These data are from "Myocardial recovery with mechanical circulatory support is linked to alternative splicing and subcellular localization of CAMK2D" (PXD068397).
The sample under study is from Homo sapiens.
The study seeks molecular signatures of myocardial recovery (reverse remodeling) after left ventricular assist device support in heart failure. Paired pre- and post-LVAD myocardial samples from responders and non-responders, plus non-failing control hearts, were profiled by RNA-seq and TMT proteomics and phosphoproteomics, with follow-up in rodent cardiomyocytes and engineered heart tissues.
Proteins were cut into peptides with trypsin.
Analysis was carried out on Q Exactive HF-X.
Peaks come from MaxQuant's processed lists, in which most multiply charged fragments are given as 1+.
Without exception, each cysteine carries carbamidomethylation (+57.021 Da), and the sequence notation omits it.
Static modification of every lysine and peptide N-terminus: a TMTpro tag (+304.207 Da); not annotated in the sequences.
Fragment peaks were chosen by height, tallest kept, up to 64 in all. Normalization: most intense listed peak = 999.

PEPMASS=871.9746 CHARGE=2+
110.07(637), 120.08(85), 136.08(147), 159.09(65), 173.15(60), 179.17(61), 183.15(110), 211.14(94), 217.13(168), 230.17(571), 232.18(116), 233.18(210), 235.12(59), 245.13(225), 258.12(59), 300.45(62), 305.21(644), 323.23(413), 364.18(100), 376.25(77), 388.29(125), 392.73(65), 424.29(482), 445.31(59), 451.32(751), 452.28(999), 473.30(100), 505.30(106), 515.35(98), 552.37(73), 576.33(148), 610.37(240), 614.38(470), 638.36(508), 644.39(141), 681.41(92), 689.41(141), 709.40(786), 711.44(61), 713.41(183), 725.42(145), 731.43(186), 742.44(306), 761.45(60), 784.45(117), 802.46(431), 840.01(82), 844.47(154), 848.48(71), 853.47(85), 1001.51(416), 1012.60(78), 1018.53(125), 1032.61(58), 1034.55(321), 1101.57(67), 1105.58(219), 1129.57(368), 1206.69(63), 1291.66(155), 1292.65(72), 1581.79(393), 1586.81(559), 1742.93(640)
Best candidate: FWAYEQYK, 99%
Elemental formula: C73[13C]14H121N13[15N]4O20; Monoisotopic mass: 1741.9325 Da; Mass error: +1.2 ppm; Matched intensity: 50%; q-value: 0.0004; Protein match: Mitochondrial adenyl nucleotide antiporter SLC25A24 (SLC25A24, Q6NUK1); Taxon: Homo sapiens; Measured neutral mass: 1741.935 Da
Assignments: y(1) (451.32), y(2) (614.38), y(3) (742.44), y(5) (1034.55), y(6) (1105.58), y(7) (1291.66), b(1) (452.28), b(2) (638.36), b(3) (709.40), b(5) (1001.51), b(6) (1129.57), y(3)-NH3 (725.42), a(1) (424.29), a(2) (610.37), a(3) (681.41), a(6) (1101.57), internal WA (258.12), imm. F (120.08), imm. Y (136.08), imm. W (159.09), intact tag (305.21)